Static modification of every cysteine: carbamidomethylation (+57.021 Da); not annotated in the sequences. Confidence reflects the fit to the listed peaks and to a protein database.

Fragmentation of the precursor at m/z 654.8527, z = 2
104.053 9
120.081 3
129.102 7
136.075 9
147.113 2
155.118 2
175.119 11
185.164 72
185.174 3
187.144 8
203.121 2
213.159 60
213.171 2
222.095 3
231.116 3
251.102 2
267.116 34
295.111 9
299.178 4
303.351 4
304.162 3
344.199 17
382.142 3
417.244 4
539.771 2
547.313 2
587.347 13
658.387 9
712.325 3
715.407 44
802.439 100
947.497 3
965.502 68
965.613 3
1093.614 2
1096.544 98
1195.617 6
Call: LVMYSGAGIIER
Match confidence: 99%
Modified residues: none | Molecular formula: C58H97N15O17S | Precursor error: +0.1 ppm | Intensity explained: 92% | Observed mass: 1307.691 Da | Order taken from the database: G8-I9
Peak labels:
- imm. M, 104.053
- imm. Y, 136.075
- y(1), 175.119
- a(2), 185.164
- int(VM-CO), 203.121
- b(2), 213.159
- int(VM), 231.116
- int(YS), 251.102
- int(MY-CO), 267.116
- int(MY), 295.111
- y(2), 304.162
- b(3), 344.199
- int(MYS), 382.142
- y(3), 417.244
- y(10)-H2O++, 539.771
- y(5), 587.347
- y(6), 658.387
- y(7), 715.407
- y(8), 802.439
- y(9)-H2O, 947.497
- y(9), 965.502
- y(10), 1096.544
- y(11), 1195.617

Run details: Sample organism: Nautilia sp. PV-1. Recorded for this sample: strain: PV-1; material: cells; genome: NZ_CP026530. Proteins were proteolysed with trypsin. Analysis was carried out on Q Exactive HF.